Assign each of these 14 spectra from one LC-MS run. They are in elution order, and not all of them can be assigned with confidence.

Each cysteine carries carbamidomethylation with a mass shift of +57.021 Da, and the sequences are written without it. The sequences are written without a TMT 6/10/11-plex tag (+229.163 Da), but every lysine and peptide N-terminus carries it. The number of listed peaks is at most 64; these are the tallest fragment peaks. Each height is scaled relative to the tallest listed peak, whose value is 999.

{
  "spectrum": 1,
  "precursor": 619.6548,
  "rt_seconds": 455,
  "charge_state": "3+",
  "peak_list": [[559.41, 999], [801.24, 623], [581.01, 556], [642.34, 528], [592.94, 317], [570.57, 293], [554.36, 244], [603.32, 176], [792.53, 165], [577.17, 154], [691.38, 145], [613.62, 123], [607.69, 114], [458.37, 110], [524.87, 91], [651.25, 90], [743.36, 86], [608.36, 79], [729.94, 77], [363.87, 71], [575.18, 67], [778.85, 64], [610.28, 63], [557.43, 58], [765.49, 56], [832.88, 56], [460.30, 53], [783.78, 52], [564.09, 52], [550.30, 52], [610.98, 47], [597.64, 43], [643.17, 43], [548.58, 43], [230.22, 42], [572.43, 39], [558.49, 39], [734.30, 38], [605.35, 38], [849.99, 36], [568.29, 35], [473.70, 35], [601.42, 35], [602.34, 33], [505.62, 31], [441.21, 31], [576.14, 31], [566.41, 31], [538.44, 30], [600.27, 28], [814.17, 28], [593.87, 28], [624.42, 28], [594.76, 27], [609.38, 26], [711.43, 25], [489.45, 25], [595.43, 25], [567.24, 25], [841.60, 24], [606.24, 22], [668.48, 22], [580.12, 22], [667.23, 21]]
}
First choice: ASSSKES[+79.9663]PSPSVR - 99%
Chemical formula: C69[13C]8H132N19[15N]2O29P | Share of listed intensity explained: 36% | Organism: Homo sapiens | Order not shown by the fragments: A1-E6, P8-S9, P10-S11, V12-R13
Annotation: b7-H3PO4²⁺ = 559.41, y6 = 642.34, b11²⁺ = 792.53, b9-H2O²⁺ = 691.38, precursor-H2O³⁺ = 613.62, y4 = 458.37, b6²⁺ = 524.87, b9-H3PO4²⁺ = 651.25, b11-H3PO4²⁺ = 743.36, y6 isotope = 643.17, y7-H3PO4 = 711.43

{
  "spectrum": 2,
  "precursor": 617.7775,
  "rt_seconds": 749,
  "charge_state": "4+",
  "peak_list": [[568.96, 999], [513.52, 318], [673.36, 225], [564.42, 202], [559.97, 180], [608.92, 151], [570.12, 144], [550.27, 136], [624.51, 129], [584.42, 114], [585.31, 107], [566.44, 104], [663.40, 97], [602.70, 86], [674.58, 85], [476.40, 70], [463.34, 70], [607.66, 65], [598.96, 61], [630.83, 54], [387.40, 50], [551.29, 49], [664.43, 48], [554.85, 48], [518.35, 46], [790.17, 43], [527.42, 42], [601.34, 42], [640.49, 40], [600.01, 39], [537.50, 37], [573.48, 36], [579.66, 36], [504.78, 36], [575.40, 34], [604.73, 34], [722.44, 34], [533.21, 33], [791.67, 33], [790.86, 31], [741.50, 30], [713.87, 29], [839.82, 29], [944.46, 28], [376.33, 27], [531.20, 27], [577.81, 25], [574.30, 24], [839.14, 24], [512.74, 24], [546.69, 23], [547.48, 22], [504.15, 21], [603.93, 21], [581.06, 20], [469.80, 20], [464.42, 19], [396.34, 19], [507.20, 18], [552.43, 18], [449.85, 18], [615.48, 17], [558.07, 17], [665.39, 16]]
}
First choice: DVDDGSGS[+79.9663]PHS[+79.9663]PHQLSSK - 65% / DVDDGS[+79.9663]GSPHS[+79.9663]PHQLSSK - 30%
The site of the modification is ambiguous.
Organism: Homo sapiens
Annotation (top candidate): y7²⁺ = 513.52, b11-H3PO4²⁺ = 673.36, b13³⁺ = 559.97, y3 = 550.27, y4 = 663.40, b14³⁺ = 602.70, y2 = 463.34, y3 isotope = 551.29, y4 isotope = 664.43, b8-H3PO4 = 944.46, y1 = 376.33, y2 isotope = 464.42

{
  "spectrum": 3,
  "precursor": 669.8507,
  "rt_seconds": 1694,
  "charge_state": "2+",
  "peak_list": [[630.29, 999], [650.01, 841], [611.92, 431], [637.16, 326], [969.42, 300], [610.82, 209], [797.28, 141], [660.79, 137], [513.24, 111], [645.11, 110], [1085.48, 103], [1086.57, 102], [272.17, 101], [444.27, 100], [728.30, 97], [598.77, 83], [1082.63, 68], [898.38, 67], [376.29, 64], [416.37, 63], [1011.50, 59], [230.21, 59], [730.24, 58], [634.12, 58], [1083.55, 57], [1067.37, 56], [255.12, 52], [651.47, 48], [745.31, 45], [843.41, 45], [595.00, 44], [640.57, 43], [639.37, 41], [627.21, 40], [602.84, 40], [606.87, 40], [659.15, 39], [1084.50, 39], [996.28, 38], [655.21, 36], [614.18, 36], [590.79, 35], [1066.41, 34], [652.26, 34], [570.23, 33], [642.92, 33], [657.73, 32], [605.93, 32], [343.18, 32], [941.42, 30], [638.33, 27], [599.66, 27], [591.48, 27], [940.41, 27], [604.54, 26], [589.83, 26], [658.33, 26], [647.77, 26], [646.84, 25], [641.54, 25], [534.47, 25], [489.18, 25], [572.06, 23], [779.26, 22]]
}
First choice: ASTLQLGS[+79.9663]PR - 90%
Chemical formula: C51[13C]4H97N15[15N]O20P | Share of listed intensity explained: 12% | Organism: Homo sapiens | Order not shown by the fragments: A1-T3, L4-L6, G7-S8, P9-R10
Annotation: b8-H3PO4 = 969.42, precursor-H2O²⁺ = 660.79, y2 = 272.17, y2-NH3 = 255.12, b6 = 843.41, y6-H3PO4 = 639.37, y9-H3PO4 = 940.41, b3 = 489.18

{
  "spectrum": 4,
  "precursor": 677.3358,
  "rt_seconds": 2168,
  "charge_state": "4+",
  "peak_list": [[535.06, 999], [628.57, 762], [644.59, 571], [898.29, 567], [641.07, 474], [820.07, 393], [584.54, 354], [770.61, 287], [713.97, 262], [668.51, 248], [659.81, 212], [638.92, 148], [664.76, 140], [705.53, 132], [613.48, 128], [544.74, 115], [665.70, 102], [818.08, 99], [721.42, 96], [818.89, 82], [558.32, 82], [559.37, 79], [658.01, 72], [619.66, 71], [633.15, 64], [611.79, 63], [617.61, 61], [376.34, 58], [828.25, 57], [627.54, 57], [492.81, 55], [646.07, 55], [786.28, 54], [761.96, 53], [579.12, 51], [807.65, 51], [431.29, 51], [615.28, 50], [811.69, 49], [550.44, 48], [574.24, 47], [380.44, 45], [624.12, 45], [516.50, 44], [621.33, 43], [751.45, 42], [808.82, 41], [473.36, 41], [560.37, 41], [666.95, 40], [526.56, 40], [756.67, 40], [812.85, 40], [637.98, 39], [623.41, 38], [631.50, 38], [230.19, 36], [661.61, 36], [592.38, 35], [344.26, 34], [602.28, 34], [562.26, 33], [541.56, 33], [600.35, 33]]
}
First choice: NDVGGGGS[+79.9663]ESQELVPRPGGNNK - 90% / NDVGGGGSES[+79.9663]QELVPRPGGNNK - 5%
The site of the modification is ambiguous.
Chemical formula: C103[13C]8H183N32[15N]2O42P | Share of listed intensity explained: 42% | Organism: Homo sapiens | Order not shown by the fragments: D2-V3, S8-Q11, P15-N21
Annotation (top candidate): y8²⁺ = 535.06, y10²⁺ or y15³⁺ = 641.07, b14²⁺ = 820.07, y9²⁺ = 584.54, b13²⁺ = 770.61, b12²⁺ = 713.97, b12-H3PO4²⁺ = 664.76, y11²⁺ = 705.53, b13-H3PO4²⁺ = 721.42, b3 = 558.32, y1 = 376.34, b7 = 786.28, a2 = 431.29, b4 = 615.28, b1 = 344.26

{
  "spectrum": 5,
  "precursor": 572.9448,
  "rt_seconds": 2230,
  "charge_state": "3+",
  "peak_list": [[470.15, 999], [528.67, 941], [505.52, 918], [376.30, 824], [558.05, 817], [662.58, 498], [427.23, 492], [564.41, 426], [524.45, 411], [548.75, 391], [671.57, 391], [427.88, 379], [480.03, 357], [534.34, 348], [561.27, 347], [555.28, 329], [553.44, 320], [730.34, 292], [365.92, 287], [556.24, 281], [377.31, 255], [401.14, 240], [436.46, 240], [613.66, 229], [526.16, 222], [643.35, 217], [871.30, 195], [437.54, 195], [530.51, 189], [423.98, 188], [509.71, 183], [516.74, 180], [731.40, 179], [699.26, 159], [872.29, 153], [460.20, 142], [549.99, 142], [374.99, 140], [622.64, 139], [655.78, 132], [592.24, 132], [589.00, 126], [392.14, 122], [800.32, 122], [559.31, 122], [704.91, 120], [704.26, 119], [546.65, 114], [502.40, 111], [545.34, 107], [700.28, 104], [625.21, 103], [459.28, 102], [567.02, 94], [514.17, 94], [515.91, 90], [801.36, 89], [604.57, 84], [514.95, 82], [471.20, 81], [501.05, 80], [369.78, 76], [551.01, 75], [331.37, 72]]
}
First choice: DAPWTASS[+79.9663]SEK - 70% / DAPWTAS[+79.9663]SSEK - 20%
The site of the modification is ambiguous.
Organism: Homo sapiens
Annotation (top candidate): y2 = 505.52, y1 = 376.30, b9-H3PO4²⁺ = 558.05, b6-H2O²⁺ = 427.23, b10²⁺ = 671.57, b7²⁺ = 480.03, y1 isotope = 377.31, b6²⁺ = 436.46, b6 = 871.30, y5²⁺ = 423.98, y7²⁺ = 509.71, b4 = 699.26, y3 = 592.24, b5 = 800.32, y6²⁺ = 459.28, y4-H3PO4²⁺ = 331.37

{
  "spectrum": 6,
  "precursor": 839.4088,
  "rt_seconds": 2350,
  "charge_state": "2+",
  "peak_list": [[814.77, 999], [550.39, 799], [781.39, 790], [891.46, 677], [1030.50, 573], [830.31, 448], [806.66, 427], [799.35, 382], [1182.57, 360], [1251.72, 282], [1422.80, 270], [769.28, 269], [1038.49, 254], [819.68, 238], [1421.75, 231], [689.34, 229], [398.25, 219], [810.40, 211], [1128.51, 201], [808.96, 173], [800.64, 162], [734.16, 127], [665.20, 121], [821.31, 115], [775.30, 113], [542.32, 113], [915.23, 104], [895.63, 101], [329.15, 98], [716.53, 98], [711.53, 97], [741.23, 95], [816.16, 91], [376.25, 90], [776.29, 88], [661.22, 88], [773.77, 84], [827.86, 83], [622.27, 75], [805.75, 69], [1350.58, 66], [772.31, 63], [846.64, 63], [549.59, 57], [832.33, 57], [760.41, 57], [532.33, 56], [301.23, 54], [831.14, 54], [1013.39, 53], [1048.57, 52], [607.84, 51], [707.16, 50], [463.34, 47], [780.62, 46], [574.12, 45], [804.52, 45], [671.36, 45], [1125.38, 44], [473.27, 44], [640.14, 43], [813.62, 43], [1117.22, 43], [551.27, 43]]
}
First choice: VS[+79.9663]GSFPEDSSK - 98%
Chemical formula: C64[13C]8H115N14[15N]2O27P | Share of listed intensity explained: 44% | Organism: Homo sapiens | Order not shown by the fragments: G3-S4, P6-E7
Annotation: y3 = 550.39, y6 = 891.46, b8-H3PO4 = 1030.50, precursor-H2O²⁺ = 830.31, y9 = 1182.57, y10-H3PO4 = 1251.72, b5-H2O = 769.28, y7 = 1038.49, b5-H3PO4 = 689.34, b2-H3PO4 = 398.25, b8 = 1128.51, b4-H3PO4 = 542.32, b1 = 329.15, y1 = 376.25, b4-H2O = 622.27, y3-H2O = 532.33, a1 = 301.23, b7 = 1013.39, y2 = 463.34, b4 = 640.14, y3 isotope = 551.27

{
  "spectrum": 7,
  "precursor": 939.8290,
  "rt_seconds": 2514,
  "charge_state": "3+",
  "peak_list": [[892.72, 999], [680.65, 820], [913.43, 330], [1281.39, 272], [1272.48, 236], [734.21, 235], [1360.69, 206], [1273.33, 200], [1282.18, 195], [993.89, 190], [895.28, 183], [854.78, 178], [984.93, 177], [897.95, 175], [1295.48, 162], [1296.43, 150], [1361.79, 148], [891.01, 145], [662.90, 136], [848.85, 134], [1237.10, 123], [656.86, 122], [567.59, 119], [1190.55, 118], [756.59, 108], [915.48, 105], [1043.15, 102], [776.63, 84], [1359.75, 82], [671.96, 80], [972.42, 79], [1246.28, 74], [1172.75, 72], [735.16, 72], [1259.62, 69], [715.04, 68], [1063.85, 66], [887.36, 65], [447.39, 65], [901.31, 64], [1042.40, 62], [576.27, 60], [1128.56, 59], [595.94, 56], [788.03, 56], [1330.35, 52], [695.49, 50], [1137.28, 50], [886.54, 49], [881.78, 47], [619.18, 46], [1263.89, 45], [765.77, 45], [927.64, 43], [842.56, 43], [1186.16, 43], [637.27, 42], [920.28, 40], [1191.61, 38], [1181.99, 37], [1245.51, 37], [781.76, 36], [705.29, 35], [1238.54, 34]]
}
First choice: EMEDKVTS[+79.9663]PEKAEEAK - 95%
Chemical formula: C107[13C]16H206N23[15N]4O42PS | Share of listed intensity explained: 32% | Organism: Homo sapiens | Order not shown by the fragments: E1-E3, K5-V6, T7-S8, P9-E10, A12-E13, A15-K16
Annotation: y8²⁺ = 680.65, b4 = 734.21, b8-H3PO4 = 1360.69, y12-H3PO4²⁺ = 993.89, b8-H3PO4 isotope = 1361.79, y6²⁺ = 567.59, b6 = 1190.55, y5 = 776.63, y8 = 1359.75, b11-H3PO4²⁺ = 972.42, b4 isotope = 735.16, y9-H3PO4²⁺ = 715.04, y2 = 447.39, y3 = 576.27, b6²⁺ = 595.94, b14-H3PO4²⁺ = 1137.28, b3 = 619.18, b14²⁺ = 1186.16, b6 isotope = 1191.61

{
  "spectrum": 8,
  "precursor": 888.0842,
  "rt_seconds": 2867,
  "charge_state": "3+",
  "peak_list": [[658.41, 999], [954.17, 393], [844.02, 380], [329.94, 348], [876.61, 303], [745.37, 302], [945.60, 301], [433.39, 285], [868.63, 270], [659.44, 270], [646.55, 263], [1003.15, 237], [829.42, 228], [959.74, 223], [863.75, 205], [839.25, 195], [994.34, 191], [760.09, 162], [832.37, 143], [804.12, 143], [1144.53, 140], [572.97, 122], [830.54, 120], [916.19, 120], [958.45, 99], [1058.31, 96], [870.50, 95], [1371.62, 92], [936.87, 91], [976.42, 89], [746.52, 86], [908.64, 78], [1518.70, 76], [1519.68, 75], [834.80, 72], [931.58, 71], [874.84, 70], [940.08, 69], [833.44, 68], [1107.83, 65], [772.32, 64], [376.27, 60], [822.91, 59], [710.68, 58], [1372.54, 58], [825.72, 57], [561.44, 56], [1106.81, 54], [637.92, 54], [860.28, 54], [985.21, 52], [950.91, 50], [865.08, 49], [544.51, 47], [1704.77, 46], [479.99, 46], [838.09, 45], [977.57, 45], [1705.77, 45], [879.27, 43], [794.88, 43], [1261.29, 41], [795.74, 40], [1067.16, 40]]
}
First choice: LSSEVSGSGS[+79.9663]GNFGEEGNPQGK - 95%
Chemical formula: C102[13C]8H175N28[15N]2O44P | Share of listed intensity explained: 78% | Organism: Homo sapiens | Order not shown by the fragments: L1-V5, G7-S8, G9-N12, G14-E15
Annotation: y4 = 658.41, b18-H3PO4²⁺ = 954.17, y14²⁺ = 844.02, y4²⁺ = 329.94, b5 = 745.37, b17²⁺ = 945.60, y2 = 433.39, b16-H3PO4²⁺ = 868.63, y4 isotope = 659.44, y10²⁺ = 646.55, b18²⁺ = 1003.15, y6 = 829.42, y17²⁺ or y18-H3PO4²⁺ = 959.74, b18-H2O²⁺ or b18-NH3²⁺ = 994.34, b13²⁺ = 760.09, b6 = 832.37, b15-H3PO4²⁺ = 804.12, y9 = 1144.53, y9²⁺ = 572.97, y6 isotope = 830.54, y16²⁺ = 916.19, y7 = 958.45, b12 = 1371.62, b17-H2O²⁺ = 936.87, b8 = 976.42, b5 isotope = 746.52, b13 = 1518.70, b13 isotope = 1519.68, y14-H2O²⁺ = 834.80, b6 isotope = 833.44, y5 = 772.32, y1 = 376.27, b13-H3PO4²⁺ = 710.68, b12 isotope = 1372.54, y3 = 561.44, b15 = 1704.77, b8 isotope = 977.57, b15 isotope = 1705.77, y14-H3PO4²⁺ = 794.88

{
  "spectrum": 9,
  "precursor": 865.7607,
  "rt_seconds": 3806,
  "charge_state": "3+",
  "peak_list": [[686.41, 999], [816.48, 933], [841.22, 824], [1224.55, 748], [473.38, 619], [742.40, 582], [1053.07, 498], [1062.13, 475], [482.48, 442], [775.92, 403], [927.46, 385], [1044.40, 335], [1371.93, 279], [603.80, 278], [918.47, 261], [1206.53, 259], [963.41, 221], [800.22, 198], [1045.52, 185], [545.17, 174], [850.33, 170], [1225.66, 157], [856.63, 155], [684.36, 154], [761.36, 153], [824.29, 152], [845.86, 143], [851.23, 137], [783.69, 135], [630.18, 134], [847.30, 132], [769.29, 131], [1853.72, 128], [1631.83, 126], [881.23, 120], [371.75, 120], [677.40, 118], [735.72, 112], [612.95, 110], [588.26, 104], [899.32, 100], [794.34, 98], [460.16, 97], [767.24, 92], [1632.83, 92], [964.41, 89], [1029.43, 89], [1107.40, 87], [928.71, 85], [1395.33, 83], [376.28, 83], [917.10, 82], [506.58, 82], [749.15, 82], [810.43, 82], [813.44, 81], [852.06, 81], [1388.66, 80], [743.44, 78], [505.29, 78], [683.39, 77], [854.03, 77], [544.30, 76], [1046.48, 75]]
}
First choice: SPS[+79.9663]PASTSTVPNMTDAPTAPK - 65% / S[+79.9663]PSPASTSTVPNMTDAPTAPK - 20% / SPSPAS[+79.9663]TSTVPNMTDAPTAPK - 5%
The site of the modification is ambiguous.
Organism: Homo sapiens
Annotation (top candidate): y11²⁺ = 686.41, b10 = 1224.55, y2 = 473.38, y5 = 742.40, b19-H2O²⁺ = 1053.07, b19²⁺ = 1062.13, b16²⁺ = 927.46, y11 = 1371.93, b10-H2O²⁺ = 603.80, b16-H2O²⁺ = 918.47, b10-H2O = 1206.53, b10 isotope = 1225.66, b13²⁺ = 783.69, b16 = 1853.72, y5²⁺ = 371.75, y11-H2O²⁺ = 677.40, y12²⁺ = 735.72, b10²⁺ = 612.95, y8 = 1029.43, b9-H2O = 1107.40, y7 = 928.71, y1 = 376.28, y6 = 813.44, y5 isotope = 743.44, y3 = 544.30

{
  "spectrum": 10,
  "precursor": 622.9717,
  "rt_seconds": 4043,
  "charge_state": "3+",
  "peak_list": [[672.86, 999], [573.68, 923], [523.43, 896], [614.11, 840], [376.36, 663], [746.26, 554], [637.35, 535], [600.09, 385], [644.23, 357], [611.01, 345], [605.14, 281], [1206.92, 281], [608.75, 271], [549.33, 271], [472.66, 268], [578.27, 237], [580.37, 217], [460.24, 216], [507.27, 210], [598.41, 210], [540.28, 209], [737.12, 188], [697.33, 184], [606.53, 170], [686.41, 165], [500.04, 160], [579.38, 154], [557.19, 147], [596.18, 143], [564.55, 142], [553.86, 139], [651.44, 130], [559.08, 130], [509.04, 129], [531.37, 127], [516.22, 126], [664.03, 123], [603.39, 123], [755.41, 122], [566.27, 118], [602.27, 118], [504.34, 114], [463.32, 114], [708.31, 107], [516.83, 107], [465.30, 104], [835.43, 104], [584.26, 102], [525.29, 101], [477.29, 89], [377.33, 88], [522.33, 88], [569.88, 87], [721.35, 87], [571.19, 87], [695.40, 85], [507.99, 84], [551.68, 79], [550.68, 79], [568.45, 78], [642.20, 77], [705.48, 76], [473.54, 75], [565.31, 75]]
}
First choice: NVGFES[+79.9663]DTGGAFK - 80% / NVGFESDT[+79.9663]GGAFK - 10%
The site of the modification is ambiguous.
Organism: Homo sapiens
Annotation (top candidate): b11²⁺ = 672.86, y2 = 523.43, y1 = 376.36, b12²⁺ = 746.26, b10²⁺ = 637.35, b9-H2O²⁺ = 600.09, y9²⁺ = 611.01, b9²⁺ = 608.75, b8²⁺ = 580.37, b12-H3PO4²⁺ = 697.33, y4 = 651.44, b8-H3PO4²⁺ = 531.37, y11-H3PO4²⁺ or b11-H2O²⁺ = 664.03, y5 = 708.31, y1 isotope = 377.33

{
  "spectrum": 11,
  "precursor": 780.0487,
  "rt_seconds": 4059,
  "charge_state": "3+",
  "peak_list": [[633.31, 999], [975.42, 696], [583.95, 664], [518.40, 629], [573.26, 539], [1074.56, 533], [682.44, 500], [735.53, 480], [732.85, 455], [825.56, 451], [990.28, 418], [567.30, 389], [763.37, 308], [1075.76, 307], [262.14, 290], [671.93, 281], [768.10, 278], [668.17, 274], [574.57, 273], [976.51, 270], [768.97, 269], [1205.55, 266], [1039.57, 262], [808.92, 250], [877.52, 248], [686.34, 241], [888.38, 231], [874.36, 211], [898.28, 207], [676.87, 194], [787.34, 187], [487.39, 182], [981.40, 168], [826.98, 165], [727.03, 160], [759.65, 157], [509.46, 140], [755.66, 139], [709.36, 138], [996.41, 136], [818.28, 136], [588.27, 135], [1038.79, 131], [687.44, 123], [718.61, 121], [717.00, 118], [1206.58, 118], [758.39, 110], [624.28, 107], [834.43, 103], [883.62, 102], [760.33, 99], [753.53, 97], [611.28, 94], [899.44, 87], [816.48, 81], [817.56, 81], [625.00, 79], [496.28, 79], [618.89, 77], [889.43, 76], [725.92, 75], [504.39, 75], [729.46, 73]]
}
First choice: S[+79.9663]TSTPNVHMVSTTLPVDSR - 30% / STS[+79.9663]TPNVHMVSTTLPVDSR - 30% / STST[+79.9663]PNVHMVSTTLPVDSR - 25% / ST[+79.9663]STPNVHMVSTTLPVDSR - 15%
The site of the modification is ambiguous.
Organism: Homo sapiens
Annotation (top candidate): y9 = 975.42, b9-H3PO4²⁺ = 583.95, b8-H3PO4²⁺ = 518.40, y5 = 573.26, y10 = 1074.56, b10²⁺ = 682.44, b17-H3PO4²⁺ = 990.28, b8²⁺ = 567.30, y10 isotope = 1075.76, y2 = 262.14, y12²⁺ = 671.93, y9 isotope = 976.51, y11 = 1205.55, y16²⁺ = 877.52, y6 = 686.34, y8 = 888.38, b14-H2O²⁺ = 874.36, b11-H3PO4²⁺ = 676.87, y7 = 787.34, b16²⁺ = 981.40, b13²⁺ or y15²⁺ = 826.98, b7 = 996.41, b4-H3PO4 = 588.27, y6 isotope = 687.44, b11-H2O²⁺ = 717.00, y11 isotope = 1206.58, b14-H3PO4²⁺ = 834.43, b14²⁺ = 883.62, y8 isotope = 889.43, b11²⁺ = 725.92

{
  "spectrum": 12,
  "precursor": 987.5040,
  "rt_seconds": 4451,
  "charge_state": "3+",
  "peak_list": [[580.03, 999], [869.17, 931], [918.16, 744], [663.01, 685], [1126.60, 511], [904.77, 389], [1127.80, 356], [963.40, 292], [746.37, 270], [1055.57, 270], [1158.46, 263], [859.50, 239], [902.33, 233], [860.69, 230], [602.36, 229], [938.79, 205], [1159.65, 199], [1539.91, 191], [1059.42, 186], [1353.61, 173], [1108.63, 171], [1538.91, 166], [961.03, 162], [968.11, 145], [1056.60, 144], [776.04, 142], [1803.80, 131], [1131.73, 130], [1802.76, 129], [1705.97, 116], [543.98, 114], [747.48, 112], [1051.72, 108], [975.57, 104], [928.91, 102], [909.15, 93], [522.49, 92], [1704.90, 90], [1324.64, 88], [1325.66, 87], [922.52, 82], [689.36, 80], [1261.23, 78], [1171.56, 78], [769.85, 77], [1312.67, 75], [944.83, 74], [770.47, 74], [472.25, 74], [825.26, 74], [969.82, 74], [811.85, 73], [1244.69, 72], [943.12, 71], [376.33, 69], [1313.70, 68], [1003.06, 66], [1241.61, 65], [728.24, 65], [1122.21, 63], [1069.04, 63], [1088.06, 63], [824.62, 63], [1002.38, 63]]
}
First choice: LEQTSVRDPS[+79.9663]PEADAPVLGSPEK - 99%
Chemical formula: C119[13C]8H209N30[15N]2O46P | Share of listed intensity explained: 71% | Organism: Homo sapiens | Order not shown by the fragments: L1-E2, Q3-R7, P9-S10, P11-E12, P16-V17, P21-E22
Annotation: b8²⁺ = 580.03, b14-H3PO4²⁺ = 869.17, b14²⁺ = 918.16, b10-H3PO4²⁺ = 663.01, y9 = 1126.60, b15-H3PO4²⁺ = 904.77, y5 = 746.37, y8 = 1055.57, b8 = 1158.46, y6 = 859.50, y15²⁺ = 902.33, y3 = 602.36, b8 isotope = 1159.65, y13 isotope = 1539.91, b18-H3PO4²⁺ = 1059.42, y13 = 1538.91, y8 isotope = 1056.60, b12-H3PO4²⁺ = 776.04, y15 isotope = 1803.80, y15 = 1802.76, y5 isotope = 747.48, b17²⁺ = 1051.72, b14-H2O²⁺ = 909.15, b7²⁺ = 522.49, y15-H3PO4 = 1704.90, b10-H3PO4 = 1324.64, b10-H3PO4 isotope = 1325.66, y4 = 689.36, y13²⁺ = 769.85, y11 = 1312.67, b2 = 472.25, b13-H3PO4²⁺ = 811.85, y1 = 376.33, y11 isotope = 1313.70, y10 = 1241.61, b19-H3PO4²⁺ = 1088.06

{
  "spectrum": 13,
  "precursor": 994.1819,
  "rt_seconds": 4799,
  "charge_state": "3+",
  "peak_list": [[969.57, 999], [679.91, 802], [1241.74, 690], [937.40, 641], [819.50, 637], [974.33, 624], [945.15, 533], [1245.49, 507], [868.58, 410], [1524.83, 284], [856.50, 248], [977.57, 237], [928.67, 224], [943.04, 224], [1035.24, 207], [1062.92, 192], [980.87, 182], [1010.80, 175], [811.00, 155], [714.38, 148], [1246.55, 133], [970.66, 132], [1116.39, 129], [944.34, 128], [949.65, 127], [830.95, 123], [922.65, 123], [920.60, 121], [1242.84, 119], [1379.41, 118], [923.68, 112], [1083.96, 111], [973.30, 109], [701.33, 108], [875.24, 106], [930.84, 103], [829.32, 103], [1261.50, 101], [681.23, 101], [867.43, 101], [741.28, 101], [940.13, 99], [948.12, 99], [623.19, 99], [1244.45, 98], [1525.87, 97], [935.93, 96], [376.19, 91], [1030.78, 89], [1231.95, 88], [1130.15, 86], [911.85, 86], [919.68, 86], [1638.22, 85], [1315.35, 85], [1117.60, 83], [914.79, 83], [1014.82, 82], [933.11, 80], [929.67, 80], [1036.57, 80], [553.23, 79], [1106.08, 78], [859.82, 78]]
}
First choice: SHVSSEPYEPIS[+79.9663]PPQVPVVHEK - 99%
Chemical formula: C126[13C]8H209N30[15N]2O42P | Share of listed intensity explained: 36% | Organism: Homo sapiens | Order not shown by the fragments: S1-V3, S4-E6, P10-S12, P14-Q15, P17-V18, V19-E21
Annotation: y10²⁺ = 679.91, y6 = 937.40, y13-H3PO4²⁺ or y12²⁺ = 819.50, b9 = 1245.49, y13²⁺ = 868.58, b6 = 856.50, y16²⁺ = 1062.92, y11-H3PO4²⁺ = 714.38, b9 isotope = 1246.55, b8 = 1116.39, b16-H3PO4²⁺ or b15²⁺ = 973.30, y9 = 1261.50, y4 = 741.28, y1 = 376.19, y15²⁺ = 1014.82, y14²⁺ = 933.11, y7 = 1036.57, b3 = 553.23

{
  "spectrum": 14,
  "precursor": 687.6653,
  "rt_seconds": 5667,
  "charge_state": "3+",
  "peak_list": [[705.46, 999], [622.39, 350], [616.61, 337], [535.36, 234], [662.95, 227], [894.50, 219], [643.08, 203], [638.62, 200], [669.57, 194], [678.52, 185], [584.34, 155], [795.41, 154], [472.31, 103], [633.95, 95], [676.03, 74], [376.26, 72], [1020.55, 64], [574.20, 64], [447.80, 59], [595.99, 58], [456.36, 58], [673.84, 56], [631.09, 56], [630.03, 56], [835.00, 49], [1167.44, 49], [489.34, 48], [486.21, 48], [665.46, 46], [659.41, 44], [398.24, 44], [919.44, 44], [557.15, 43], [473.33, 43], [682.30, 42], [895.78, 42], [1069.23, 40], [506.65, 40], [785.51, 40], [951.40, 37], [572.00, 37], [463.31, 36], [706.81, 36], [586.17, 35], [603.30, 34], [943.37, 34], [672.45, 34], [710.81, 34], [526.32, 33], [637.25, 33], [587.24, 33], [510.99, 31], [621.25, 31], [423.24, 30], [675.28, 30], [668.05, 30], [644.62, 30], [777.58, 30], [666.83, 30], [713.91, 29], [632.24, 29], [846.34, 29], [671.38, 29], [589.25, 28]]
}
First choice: IIPELVGS[+79.9663]PT[+79.9663]QSTSSR - 25% / IIPELVGS[+79.9663]PTQS[+79.9663]TSSR - 20% / IIPELVGS[+79.9663]PTQSTS[+79.9663]SR - 20% / IIPELVGS[+79.9663]PTQSTSS[+79.9663]R - 20%
The site of the modification is ambiguous.
Organism: Homo sapiens
Annotation (top candidate): b3-H2O or y10-H3PO4²⁺ = 535.36, b6 = 894.50, y10²⁺ = 584.34, b5 = 795.41, y8²⁺ = 472.31, y11²⁺ = 633.95, b8-H3PO4 = 1020.55, b2 = 456.36, y10 = 1167.44, b4 = 682.30, y9-H3PO4²⁺ = 506.65, b7 = 951.40, y8 = 943.37, y7 = 846.34

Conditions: The origin of the sample is Homo sapiens. The sample: strain: HEK293T; material: cells; extract: phosphopeptide enrichment (Fe-NTA); fraction: 5. The protease used was trypsin. How were the spectra acquired? On Orbitrap Fusion Lumos, using CID. MS2 resolution: low (0.5 m/z tolerance).